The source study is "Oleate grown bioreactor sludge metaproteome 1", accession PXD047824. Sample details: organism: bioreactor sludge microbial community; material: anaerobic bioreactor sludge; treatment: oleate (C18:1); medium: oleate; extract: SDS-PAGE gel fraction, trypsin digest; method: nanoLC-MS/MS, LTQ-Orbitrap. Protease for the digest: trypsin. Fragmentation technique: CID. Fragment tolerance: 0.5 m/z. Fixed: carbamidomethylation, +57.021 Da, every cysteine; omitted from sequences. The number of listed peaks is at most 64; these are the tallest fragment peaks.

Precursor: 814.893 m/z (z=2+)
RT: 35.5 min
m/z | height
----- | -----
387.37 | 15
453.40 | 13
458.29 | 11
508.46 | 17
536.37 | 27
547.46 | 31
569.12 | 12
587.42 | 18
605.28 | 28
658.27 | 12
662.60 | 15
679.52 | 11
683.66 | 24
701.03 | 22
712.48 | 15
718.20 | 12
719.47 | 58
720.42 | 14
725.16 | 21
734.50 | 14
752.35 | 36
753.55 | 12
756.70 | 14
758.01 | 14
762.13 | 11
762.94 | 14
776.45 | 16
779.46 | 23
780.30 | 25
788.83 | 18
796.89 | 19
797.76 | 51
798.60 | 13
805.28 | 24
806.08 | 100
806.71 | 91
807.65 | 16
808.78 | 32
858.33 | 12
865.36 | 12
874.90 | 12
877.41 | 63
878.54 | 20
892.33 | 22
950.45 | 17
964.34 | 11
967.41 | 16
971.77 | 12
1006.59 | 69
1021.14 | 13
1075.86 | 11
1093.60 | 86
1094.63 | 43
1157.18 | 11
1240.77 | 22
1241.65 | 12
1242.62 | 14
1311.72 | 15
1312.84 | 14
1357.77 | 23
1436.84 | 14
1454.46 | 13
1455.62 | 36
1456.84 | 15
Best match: FGIAFSEASGDCLVR (confident, 99%)
Cleavages seen: 9 of 14
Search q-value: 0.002
Stretches of unproven order: F1-I3, A8-S9, L13-R15
Annotation: y_3 = 387.37, y_4 = 547.46, y_5 = 662.60, y_6 = 719.47, y_8 = 877.41, y_9 = 1006.59, y_10 = 1093.60, y_11 = 1240.77, y_12 = 1311.72, b_5 = 536.37, b_7 = 752.35, b_10 = 967.41, b_12 = 1242.62, b_6-H2O = 605.28, b_7-H2O = 734.50, b_14-H2O = 1436.84, a_5 = 508.46, precursor-H2O++ = 806.08, y_6 isotope = 720.42, y_8 isotope = 878.54, y_10 isotope = 1094.63, y_11 isotope = 1241.65, y_12 isotope = 1312.84